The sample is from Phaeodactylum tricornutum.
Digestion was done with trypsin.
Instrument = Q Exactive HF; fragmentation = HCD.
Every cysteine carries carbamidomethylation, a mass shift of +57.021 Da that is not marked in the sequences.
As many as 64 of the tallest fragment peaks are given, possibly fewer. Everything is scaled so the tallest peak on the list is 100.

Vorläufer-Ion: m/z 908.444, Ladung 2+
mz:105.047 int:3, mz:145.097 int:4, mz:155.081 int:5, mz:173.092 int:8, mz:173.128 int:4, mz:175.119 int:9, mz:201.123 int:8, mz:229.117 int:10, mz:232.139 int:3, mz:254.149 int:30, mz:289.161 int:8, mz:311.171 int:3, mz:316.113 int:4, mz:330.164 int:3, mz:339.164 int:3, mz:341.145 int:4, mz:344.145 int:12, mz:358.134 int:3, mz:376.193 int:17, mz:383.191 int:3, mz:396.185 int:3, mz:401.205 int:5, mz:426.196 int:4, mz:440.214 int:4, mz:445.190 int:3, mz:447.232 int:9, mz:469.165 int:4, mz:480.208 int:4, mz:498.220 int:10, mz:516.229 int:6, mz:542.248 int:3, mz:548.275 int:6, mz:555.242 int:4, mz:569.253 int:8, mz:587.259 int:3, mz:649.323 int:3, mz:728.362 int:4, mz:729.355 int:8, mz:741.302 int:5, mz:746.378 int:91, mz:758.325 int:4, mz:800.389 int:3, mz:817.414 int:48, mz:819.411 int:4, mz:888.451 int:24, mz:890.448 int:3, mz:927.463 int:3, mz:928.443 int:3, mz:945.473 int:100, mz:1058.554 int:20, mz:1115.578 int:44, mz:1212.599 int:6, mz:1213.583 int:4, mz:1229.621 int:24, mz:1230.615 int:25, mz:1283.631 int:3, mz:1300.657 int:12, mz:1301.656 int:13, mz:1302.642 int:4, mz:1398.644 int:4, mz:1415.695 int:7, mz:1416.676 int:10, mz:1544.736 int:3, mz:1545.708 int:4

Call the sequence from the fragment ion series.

The uncharged mass of the precursor at m/z 908.444 (2+) is 1814.873 Da.

y-ion series, C-terminus onward, starting at 19.018 (water plus a proton):
y1 175.119: +156.101 = R
y2 232.139: +57.020 = G
y3 289.161: +57.022 = G
y4 376.193: +87.032 = S
y5 447.232: +71.039 = A
y6 548.275: +101.043 = T
y7 649.323: +101.048 = T
y8 746.378: +97.055 = P
y9 817.414: +71.036 = A
y10 888.451: +71.037 = A
y11 945.473: +57.022 = G
y12 1058.554: +113.081 = L/I
y13 1115.578: +57.024 = G
y14 1229.621: +114.043 = N
y15 1300.657: +71.036 = A
y16 1415.695: +115.038 = D
y17 1544.736: +129.041 = E
Gap from the last y ion to MH+: 271.14 = a mass that would fit D + R

b series, N-terminal end first, starting from the mass of a proton (1.007):
b2 173.092: +172.085 = a mass that would fit A + T
b4 401.205: +228.113 = a mass that would fit D + L/I, or E + V, or M + P
b5 516.229: +115.024 = D
b? 758.325: +242.096 = a mass that would fit N + Q
b? 928.443: +170.118 = a mass that would fit A + V, or G + L/I

Joining the ladders at b 173.092 and y 1544.736: 99.06 = V

From these steps alone: [172.085]VEDANGLGAAPTTASGGR. I and L are not distinguished.

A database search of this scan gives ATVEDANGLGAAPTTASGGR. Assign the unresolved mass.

- AT: calculated 172.085, observed 172.085
Calculated mass 1814.876 Da; observed 1814.873 Da.

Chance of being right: 0.99
What each peak is: a2 145.097, b2-18 155.081, b2 173.092, int. TV-28 173.128, y1 175.119, int. TV 201.123, int. VE 229.117, y2 232.139, b3-18 254.149, y3 289.161, int. EDA 316.113, int. TVE 330.164, int. VED 344.145, int. DANG 358.134, y4 376.193, b4-18 383.191, b4 401.205, int. TVED 445.190, y5 447.232, b5-18 498.220, b5 516.229, y6 548.275, b6-18 569.253, y7 649.323, y8-18 728.362, y8-17 729.355, b8-17 741.302, y8 746.378, b8 758.325, y9-17 800.389, y9 817.414, y10 888.451, y11-18 927.463, b10 928.443, y11 945.473, y12 1058.554, y13 1115.578, y14-17 1212.599, y14 1229.621, y14 isotope 1230.615, y15-17 1283.631, y15 1300.657, y15 isotope 1301.656, y16 1415.695, y17 1544.736